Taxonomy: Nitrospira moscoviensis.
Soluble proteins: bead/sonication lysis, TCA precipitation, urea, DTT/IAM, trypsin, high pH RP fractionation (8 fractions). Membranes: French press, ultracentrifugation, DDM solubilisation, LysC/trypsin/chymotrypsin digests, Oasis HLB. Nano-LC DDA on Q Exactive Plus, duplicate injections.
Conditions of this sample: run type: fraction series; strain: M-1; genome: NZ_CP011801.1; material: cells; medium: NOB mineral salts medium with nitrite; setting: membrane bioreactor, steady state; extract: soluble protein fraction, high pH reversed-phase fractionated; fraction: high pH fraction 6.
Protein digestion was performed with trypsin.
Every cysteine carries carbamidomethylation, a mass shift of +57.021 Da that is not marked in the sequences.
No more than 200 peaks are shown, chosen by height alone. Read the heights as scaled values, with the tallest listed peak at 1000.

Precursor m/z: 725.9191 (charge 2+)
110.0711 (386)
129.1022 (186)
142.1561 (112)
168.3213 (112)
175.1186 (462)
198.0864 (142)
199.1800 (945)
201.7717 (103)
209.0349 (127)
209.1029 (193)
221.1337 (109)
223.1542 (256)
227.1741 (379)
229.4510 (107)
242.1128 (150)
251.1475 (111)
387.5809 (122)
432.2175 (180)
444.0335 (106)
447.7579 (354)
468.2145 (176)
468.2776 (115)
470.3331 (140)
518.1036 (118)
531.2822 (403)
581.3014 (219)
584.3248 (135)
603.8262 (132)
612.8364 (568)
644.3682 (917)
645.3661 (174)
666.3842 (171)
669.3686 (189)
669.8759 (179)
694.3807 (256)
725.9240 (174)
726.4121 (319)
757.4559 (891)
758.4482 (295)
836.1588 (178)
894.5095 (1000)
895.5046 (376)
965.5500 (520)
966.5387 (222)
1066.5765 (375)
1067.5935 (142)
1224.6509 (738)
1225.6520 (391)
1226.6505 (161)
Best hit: ILGTTAHIIVQER
ID confidence: 99%
PTMs: none | Formula: C64H111N19O19 | Calculated mass: 1449.8304 Da | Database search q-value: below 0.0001 | Protein: Lipoprotein-releasing system, transmembrane protein LolC (lolC, A0A0K2GDK8) | Protein's organism: Nitrospira moscoviensis | Residues whose order the peaks leave open: Q11-E12
Annotated peaks:
894.5095 y7
199.1800 a2
644.3682 y5
757.4559 y6
1224.6509 y11
612.8364 y11 2+
965.5500 y8
175.1186 y1
531.2822 y4
1225.6520 y11 13C
110.0711 Imm-H
227.1741 b2
1066.5765 y9
447.7579 y7 2+
694.3807 b7
223.1542 internal-HI-CO
209.1029 internal-AH
669.3686 y12 2+
432.2175 y3
669.8759 y12 2+ 13C
645.3661 y5 13C
666.3842 a7
1226.6505 y11 13C2
584.3248 y10 2+
603.8262 y11-H2O 2+
468.2776 b5-H2O
251.1475 internal-HI